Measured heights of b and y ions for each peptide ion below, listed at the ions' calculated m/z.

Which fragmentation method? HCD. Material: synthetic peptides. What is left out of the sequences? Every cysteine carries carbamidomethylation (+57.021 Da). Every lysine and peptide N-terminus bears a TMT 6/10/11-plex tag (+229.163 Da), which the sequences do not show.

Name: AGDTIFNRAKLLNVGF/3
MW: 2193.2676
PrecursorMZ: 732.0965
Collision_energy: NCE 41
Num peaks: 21
120.0811 529 imm(F)
166.0863 250 y1+
223.1077 220 y2+
301.2073 240 b1+
358.2288 100 b2+
436.2191 40 y4+
473.2557 999 b3+
552.8036 100 b8++
574.3034 490 b4+
687.3875 490 b5+
766.9511 100 b10++
823.4932 110 b11++
834.4559 140 b6+
861.5168 130 y13++
880.0352 60 b12++
919.0303 70 y14++
937.0566 260 b13++
947.5410 140 y15++
948.4988 80 b7+
1090.6823 70 y8+
1175.6371 50 b9+

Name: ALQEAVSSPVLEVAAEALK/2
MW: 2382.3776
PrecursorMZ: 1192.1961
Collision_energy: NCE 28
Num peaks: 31
301.2073 210 b1+
376.2757 529 y1+
414.2914 280 b2+
489.3598 250 y2+
542.3500 290 b3+
560.3969 400 y3+
671.3926 460 b4+
689.4395 180 y4+
742.4297 529 b5+
760.4766 240 y5+
831.5137 280 y6+
841.4981 999 b6+
928.5301 470 b7+
930.5822 210 y7+
1015.5621 679 b8+
1059.6248 140 y8+
1172.7089 150 y9+
1211.6833 150 b10+
1324.7673 120 b11+
1368.8300 689 y11+
1453.8099 100 b12+
1455.8621 260 y12+
1542.8940 410 y13+
1552.8784 100 b13+
1623.9155 50 b14+
1641.9624 140 y14+
1694.9526 40 b15+
1712.9995 130 y15+
1823.9952 70 b16+
1842.0421 50 y16+
1895.0323 30 b17+

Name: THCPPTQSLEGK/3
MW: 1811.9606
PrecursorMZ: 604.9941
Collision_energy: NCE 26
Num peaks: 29
314.6573 160 b3++
331.2179 20 b1+
338.2156 30 y4++
363.1837 130 b4++
376.2757 100 y1+
433.2972 629 y2+
445.7609 30 y6++
462.2340 190 b6++
468.2768 160 b2+
526.2632 350 b7++
544.8111 50 y8++
562.3398 879 y3+
569.7793 460 b8++
593.3375 999 y9++
626.3213 180 b9++
628.3074 619 b3+
673.3528 90 y10++
675.4238 290 y4+
690.8426 460 b10++
719.3533 50 b11++
725.3602 20 b4+
762.4559 450 y5+
890.5145 150 y6+
923.4606 100 b6+
991.5621 60 y7+
1051.5193 40 b7+
1088.6149 70 y8+
1138.5513 10 b8+
1185.6677 10 y9+

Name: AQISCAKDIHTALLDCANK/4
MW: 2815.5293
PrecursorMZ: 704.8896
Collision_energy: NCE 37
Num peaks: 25
301.2073 40 b1+
361.1968 27 y4++
376.2757 266 y1+
429.2659 67 b2+
490.3187 346 y2+
528.2974 373 b10+++
542.3500 40 b3+
561.3558 293 y3+
561.9799 413 b11+++
585.6590 386 b12+++
609.3575 53 b7++
623.3536 200 b13+++
666.8709 999 b8++
686.3662 53 y10++
699.3907 160 b15+++
721.3864 293 y4+
723.4130 626 b9++
791.9424 146 b10++
836.4134 426 y5+
877.9848 80 b12++
934.5269 53 b13++
949.4974 160 y6+
979.0507 53 y13++
1062.5815 67 y7+
1133.6187 40 y8+

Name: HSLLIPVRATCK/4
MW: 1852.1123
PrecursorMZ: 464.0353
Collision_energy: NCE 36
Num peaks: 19
184.1182 20 b1++
227.6342 50 b2++
284.1762 60 b3++
340.7183 20 b4++
354.2094 40 y7+++
367.2291 130 b1+
376.2757 150 y1+
432.7498 30 y5++
454.2611 210 b2+
467.2934 20 y10+++
482.2840 100 y6++
530.8104 999 y7++
536.3064 50 y2+
567.3452 330 b3+
587.3524 170 y8++
637.3541 40 y3+
643.8944 100 y9++
680.4293 230 b4+
708.3912 70 y4+

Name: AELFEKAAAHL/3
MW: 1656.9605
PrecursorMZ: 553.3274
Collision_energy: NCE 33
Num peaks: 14
269.1608 220 y2+
340.1979 50 y3+
411.2350 10 y4+
420.2687 10 y6++
430.2499 30 b2+
543.3340 40 b3+
588.8551 100 b6++
614.8662 10 y9++
624.3737 150 b7++
659.8922 420 b8++
690.4024 10 b4+
695.4108 999 b9++
763.9402 30 b10++
819.4450 10 b5+

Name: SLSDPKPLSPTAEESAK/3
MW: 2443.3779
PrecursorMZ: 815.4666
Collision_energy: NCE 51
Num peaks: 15
317.2022 999 b1+
376.2757 340 y1+
430.2863 320 b2+
447.3128 150 y2+
517.3184 230 b3+
534.3448 200 y3+
543.8316 60 b6++
631.3455 30 y10++
632.3453 799 b4+
663.3875 60 y4+
729.3980 20 b5+
792.4301 30 y5+
863.4672 30 y6+
964.5148 10 y7+
1061.5676 20 y8+

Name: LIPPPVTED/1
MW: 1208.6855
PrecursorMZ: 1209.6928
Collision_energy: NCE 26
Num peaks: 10
343.2543 40 b1+
456.3383 280 b2+
553.3911 40 b3+
560.2562 20 y5+
657.3090 80 y6+
754.3618 999 y7+
846.5651 20 b6+
867.4458 40 y8+
947.6127 20 b7+
1076.6553 30 b8+

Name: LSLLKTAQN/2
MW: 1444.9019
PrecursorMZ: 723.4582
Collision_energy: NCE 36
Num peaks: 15
261.1194 40 y2+
332.1565 30 y3+
343.2543 440 b1+
430.2863 320 b2+
507.3598 490 b5++
543.3704 440 b3+
557.8837 490 b6++
593.4022 609 b7++
656.4544 370 b4+
657.4315 999 b8++
790.4620 340 y5+
903.5461 230 y6+
1013.7123 70 b5+
1016.6302 130 y7+
1103.6622 509 y8+

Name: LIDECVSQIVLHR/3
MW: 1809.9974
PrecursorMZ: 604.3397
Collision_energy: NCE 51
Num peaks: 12
175.1190 380 y1+
312.1779 100 y2+
343.2543 549 b1+
425.2619 120 y3+
456.3383 290 b2+
524.3303 150 y4+
571.3653 999 b3+
637.4144 80 y5+
700.4079 320 b4+
765.4730 30 y6+
852.5050 70 y7+
860.4385 100 b5+

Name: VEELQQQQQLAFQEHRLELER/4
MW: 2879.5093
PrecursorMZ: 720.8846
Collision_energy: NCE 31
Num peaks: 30
175.1190 110 y1+
329.2386 40 b1+
408.2403 10 y6++
417.2456 50 y3+
452.9055 10 y10+++
458.2812 110 b2+
476.7698 100 y7++
514.2792 20 y12+++
541.2911 40 y8++
546.2882 10 y4+
587.3238 909 b3+
605.3204 80 y9++
642.3378 20 y15+++
659.3723 30 y5+
678.8546 290 y10++
685.0240 30 y16+++
700.4079 919 b4+
714.3731 819 y11++
770.9152 889 y12++
828.4664 799 b5+
834.9445 969 y13++
898.9738 999 y14++
952.5323 30 y7+
956.5250 320 b6+
963.0031 539 y15++
1027.0323 330 y16++
1084.5836 150 b7+
1091.0616 20 y17++
1212.6422 50 b8+
1340.7008 10 b9+

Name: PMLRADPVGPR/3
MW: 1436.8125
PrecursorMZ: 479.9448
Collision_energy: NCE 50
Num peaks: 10
175.1190 639 y1+
272.1717 80 y2+
327.2230 40 b1+
329.1932 180 y3+
364.2280 190 b4++
428.2616 120 y4+
457.2600 390 b6++
458.2635 619 b2+
525.3143 999 y5+
571.3475 160 b3+

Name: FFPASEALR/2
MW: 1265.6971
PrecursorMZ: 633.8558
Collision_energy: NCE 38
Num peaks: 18
175.1190 999 y1+
288.2030 60 y2+
359.2401 460 y3+
372.2060 40 y7++
377.2386 889 b1+
445.7402 110 y8++
488.2827 30 y4+
524.3070 490 b2+
575.3148 30 y5+
621.3598 20 b3+
646.3519 50 y6+
692.3969 120 b4+
743.4046 380 y7+
779.4290 100 b5+
890.4730 240 y8+
908.4716 180 b6+
979.5087 150 b7+
1092.5928 60 b8+